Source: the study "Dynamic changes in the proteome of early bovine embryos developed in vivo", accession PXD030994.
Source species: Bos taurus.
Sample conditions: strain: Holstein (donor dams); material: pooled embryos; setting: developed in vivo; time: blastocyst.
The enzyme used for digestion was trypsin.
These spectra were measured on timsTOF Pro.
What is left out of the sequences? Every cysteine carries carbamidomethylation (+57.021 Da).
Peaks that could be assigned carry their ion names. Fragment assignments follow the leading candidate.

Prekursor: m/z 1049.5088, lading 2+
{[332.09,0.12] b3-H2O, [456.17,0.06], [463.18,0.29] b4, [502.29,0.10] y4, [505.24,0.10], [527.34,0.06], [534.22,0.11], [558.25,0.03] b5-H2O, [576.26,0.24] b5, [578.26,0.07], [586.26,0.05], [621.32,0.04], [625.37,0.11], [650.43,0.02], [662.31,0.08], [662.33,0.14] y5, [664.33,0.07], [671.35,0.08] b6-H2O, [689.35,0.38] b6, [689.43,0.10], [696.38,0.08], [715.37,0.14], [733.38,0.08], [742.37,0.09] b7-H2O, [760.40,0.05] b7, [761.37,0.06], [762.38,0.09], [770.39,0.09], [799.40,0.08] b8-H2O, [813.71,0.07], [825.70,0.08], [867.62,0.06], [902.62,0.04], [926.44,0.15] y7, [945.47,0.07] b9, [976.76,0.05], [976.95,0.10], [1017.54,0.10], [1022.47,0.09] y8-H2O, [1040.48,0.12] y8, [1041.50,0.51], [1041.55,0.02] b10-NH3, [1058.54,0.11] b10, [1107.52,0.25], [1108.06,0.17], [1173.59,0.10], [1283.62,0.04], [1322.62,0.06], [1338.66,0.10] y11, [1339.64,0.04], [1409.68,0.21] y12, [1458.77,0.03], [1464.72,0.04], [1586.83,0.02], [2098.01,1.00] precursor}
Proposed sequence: M(+15.99)DSLLIAGQINTYCQNIK
Match probability: 0.99
Chemical formula: C89H148N24O30S2
Mass error: -9.7 ppm
Share of listed intensity explained: 52%
Observed mass: 2097.003 Da
Residues whose order the peaks leave open: M1-L4, G8-Q9, T12-Y13, Q15-K18